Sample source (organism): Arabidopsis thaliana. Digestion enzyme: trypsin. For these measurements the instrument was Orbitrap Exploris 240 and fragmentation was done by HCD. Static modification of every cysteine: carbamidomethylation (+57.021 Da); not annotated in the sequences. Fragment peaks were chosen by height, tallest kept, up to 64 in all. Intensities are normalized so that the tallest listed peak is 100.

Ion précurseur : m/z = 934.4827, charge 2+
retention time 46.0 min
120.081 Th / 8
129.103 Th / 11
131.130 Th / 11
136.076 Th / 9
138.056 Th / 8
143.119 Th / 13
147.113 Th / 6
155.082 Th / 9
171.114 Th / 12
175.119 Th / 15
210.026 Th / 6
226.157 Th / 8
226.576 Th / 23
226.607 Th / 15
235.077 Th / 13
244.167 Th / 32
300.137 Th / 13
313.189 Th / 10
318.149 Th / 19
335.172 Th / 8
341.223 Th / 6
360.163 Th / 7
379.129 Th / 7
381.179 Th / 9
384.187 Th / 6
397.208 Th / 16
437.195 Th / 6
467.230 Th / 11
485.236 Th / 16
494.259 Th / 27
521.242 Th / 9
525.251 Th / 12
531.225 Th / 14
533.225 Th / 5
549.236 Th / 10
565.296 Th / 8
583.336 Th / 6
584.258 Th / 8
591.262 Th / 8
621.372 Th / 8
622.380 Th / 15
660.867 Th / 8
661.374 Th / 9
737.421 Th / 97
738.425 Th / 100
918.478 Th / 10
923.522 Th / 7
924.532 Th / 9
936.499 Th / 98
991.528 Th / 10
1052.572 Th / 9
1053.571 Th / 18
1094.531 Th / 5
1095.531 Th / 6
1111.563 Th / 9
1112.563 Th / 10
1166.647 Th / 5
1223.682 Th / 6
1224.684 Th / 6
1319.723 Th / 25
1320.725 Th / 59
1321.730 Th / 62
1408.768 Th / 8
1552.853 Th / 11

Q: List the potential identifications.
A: GLM[Oxidation]SGSPGIESVPGPELPK - secure, 99%

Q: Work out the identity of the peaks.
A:
mz,ion
129.103,y1-H2O
143.119,a2
147.113,y1
171.114,b2
226.157,y2-H2O
244.167,y2
300.137,b3-H2O
318.149,b3
379.129,internal-M[Oxidation]SGS
381.179,internal-PGPE
397.208,internal-PGIE
485.236,b6-CH4SO
494.259,internal-PGPEL
521.242,a6
531.225,b6-H2O
549.236,b6
737.421,y7
923.522,y9
1052.572,y10
1319.723,y13

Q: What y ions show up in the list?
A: y1, y2, y7, y9, y10 and y13.